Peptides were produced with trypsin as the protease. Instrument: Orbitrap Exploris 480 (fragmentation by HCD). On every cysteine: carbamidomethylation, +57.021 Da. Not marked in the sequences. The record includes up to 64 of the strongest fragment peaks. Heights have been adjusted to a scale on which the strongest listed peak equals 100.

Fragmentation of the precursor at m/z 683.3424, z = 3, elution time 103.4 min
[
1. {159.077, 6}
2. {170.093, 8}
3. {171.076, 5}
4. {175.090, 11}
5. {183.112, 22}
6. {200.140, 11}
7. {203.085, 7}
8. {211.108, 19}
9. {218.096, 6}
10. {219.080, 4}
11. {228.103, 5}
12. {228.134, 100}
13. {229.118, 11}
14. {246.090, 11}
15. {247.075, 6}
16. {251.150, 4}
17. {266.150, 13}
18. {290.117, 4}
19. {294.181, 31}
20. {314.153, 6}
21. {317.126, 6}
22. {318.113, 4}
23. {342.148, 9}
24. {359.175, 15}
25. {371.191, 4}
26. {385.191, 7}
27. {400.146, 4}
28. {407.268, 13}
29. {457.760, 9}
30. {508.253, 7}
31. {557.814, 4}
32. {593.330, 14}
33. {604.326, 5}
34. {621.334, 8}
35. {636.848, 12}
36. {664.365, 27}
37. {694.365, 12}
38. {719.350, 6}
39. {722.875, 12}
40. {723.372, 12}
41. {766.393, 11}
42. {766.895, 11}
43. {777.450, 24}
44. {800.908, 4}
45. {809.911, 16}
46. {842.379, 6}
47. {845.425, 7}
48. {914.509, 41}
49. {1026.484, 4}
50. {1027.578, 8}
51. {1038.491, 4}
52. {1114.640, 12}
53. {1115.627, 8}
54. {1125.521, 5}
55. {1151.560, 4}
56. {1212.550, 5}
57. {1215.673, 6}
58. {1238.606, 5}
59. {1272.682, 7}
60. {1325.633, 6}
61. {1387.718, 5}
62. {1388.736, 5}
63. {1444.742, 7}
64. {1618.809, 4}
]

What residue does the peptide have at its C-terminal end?
K, that is, lysine.

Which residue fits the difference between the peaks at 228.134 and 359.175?
Measured gap 131.041 versus residue mass 131.040: a match to methionine (M).

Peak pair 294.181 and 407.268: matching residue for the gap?
The difference is 113.087, which corresponds to leucine or isoleucine (L/I), residue mass 113.084.

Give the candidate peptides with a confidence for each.
LNMASSGN(deam)GTSIHLAGELFK
P(correct): 99%

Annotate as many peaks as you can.
int AS 159.08, int MA-CO 175.09, a2 200.14, int MA 203.09, b2-NH3 211.11, int NM-CO 218.10, b2 228.13, int NM 246.09, int IH 251.15, int MAS 290.12, y2 294.18, int NMA 317.13, b3-NH3 342.15, b3 359.18, int LAGE 371.19, y3 407.27, y8++ 457.76, y10++ 557.81, y5 593.33, y12++ 636.85, y6 664.37, y13++ 694.37, b15-H2O++ 719.35, y14++ 722.88, y14++ iso1 723.37, y15++ 766.39, y15++ iso1 766.90, y7 777.45, y16-H2O++ 800.91, y16++ 809.91, y17++ 845.43, y8 914.51, y11 1215.67, y12 1272.68, y13 1387.72, y14 1444.74, y16 1618.81